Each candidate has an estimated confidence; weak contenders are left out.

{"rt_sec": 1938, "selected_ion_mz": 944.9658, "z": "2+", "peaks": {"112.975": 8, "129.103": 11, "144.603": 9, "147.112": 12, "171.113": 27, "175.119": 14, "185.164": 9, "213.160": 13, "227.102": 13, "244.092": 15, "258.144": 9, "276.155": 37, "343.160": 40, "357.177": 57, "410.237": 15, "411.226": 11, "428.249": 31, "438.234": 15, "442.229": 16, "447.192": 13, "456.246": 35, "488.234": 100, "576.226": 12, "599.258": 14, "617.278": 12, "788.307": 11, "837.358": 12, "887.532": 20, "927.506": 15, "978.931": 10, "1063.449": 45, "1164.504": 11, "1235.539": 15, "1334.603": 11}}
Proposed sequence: LGADVVVATPEGYEPDEK
Match confidence: high
Chemical formula: C83H129N19O31
Explained intensity: 77%
Backbone bonds with an ion: 12 of 17
Order not shown by the fragments: L1-G2, A3-D4, P10-E11, G12-Y13, P15-D16
Explained peaks:
y1-18	129.10
y1	147.11
b2	171.11
internal-PE	227.10
internal-GAD	244.09
y2-18	258.14
y2	276.16
internal-GADV	343.16
b4	357.18
a5	428.25
b5-18	438.23
b5	456.25
y4	488.23
internal-PEGYE	576.23
y5-18	599.26
y5	617.28
y7	837.36
y9	1063.45
y10	1164.50
y11	1235.54
y12	1334.60

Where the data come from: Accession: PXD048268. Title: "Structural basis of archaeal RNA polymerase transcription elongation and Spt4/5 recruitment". The specimen is from Pyrococcus furiosus. Experimental condition: material: His-tag affinity eluate from cell lysate; genotype: His-tagged rpoD (RNA polymerase subunit D); treatment: pulldown bait: His-tagged RNA polymerase; time: 12 hours growth; medium: half-strength SME with yeast extract, peptone, pyruvate; setting: 95 °C, anaerobic. Proteins were proteolysed with trypsin. Instrument used: Q Exactive HF.